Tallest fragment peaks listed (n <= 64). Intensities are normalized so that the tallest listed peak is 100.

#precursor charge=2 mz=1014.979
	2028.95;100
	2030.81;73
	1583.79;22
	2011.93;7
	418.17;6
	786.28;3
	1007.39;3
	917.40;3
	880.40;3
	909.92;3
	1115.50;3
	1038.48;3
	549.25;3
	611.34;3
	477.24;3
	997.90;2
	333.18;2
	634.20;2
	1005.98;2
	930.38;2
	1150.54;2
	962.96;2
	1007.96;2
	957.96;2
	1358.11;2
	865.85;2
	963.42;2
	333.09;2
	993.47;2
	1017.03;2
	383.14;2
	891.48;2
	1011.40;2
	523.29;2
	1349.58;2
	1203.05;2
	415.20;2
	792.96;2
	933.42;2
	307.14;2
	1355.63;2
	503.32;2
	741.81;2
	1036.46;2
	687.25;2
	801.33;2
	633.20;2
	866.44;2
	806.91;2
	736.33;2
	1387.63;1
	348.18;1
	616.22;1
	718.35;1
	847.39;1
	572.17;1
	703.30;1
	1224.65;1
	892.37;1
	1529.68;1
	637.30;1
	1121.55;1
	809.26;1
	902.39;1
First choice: DC(cam)GIPLSHLQVDGGMTSNK
Match confidence: 90%
Competing matches: nothing close
PTMs: carbamidomethylation on C2 | Elemental formula: C83H137N25O30S2 | Calculated mass: 2027.9405 Da | Share of listed intensity explained: 43% | Bond coverage: 7 of 18 | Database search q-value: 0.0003 | From protein: Glycerol kinase (Gk, Q64516) | Residues: 420-438 | Measured neutral mass: 2027.943 Da
Annotated peaks: b3+ at 333.09 | y3+ at 348.18 | y6+ at 637.30 | b8+ at 880.40 | b18-NH3++ at 933.42 | b9+ at 993.47 | prec-H2O++ at 1005.98 | y10+ at 1036.46 | b10+ at 1121.55 | y13-H2O+ at 1355.63 | y15+ at 1583.79 | prec+ at 2028.95

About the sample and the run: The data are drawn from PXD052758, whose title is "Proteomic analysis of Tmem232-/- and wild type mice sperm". The sample was taken from Mus musculus. The sample: material: sperm from caudal epididymis; time: 8 weeks old; multiplexed genotypes: Tmem232 knockout and wild type. Protein cleavage by trypsin. Data were collected on timsTOF Pro. Note that fragments of known charge are reported as if singly charged.